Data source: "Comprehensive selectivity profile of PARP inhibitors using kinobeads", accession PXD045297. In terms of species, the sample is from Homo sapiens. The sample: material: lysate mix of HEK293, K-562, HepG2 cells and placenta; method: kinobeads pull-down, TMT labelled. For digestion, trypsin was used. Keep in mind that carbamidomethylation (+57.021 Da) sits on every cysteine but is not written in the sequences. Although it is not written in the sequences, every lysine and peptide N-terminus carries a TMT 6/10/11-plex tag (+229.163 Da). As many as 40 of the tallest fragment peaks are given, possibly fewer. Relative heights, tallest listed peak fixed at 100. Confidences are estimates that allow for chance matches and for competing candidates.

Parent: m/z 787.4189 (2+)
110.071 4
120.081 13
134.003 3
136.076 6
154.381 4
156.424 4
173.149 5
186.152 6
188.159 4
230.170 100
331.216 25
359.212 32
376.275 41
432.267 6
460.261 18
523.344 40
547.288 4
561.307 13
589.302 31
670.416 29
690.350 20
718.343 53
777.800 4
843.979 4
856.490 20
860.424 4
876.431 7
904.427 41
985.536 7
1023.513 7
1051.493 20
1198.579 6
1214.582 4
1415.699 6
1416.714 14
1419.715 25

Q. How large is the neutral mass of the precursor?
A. With 1.00728 as the proton mass, (m/z − 1.00728) × 2 = 1572.823 Da.

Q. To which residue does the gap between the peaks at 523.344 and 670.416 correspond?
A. The gap is 147.072, which matches phenylalanine (F), residue mass 147.068.

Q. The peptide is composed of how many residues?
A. 8 residues long.

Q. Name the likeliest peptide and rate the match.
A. ETEEWFFK
Reliability: 99%

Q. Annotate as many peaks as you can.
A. {"y1": 376.275, "y2": 523.344, "y3": 670.416, "y4": 856.490, "y5": 985.536, "b1": 359.212, "b2": 460.261, "b3": 589.302, "b4": 718.343, "b5": 904.427, "b6": 1051.493, "a1": 331.216, "a2": 432.267, "a3": 561.307, "a4": 690.350, "a5": 876.431, "imm(F)": 120.081, "whole tag": 230.170}

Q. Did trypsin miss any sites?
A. The peptide contains none.

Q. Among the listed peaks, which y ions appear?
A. y1, y2, y3, y4 and y5.

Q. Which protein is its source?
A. Tyrosine-protein kinase HCK (HCK, P08631), residues 140 to 147; the same sequence is also encoded elsewhere (other genes: 1).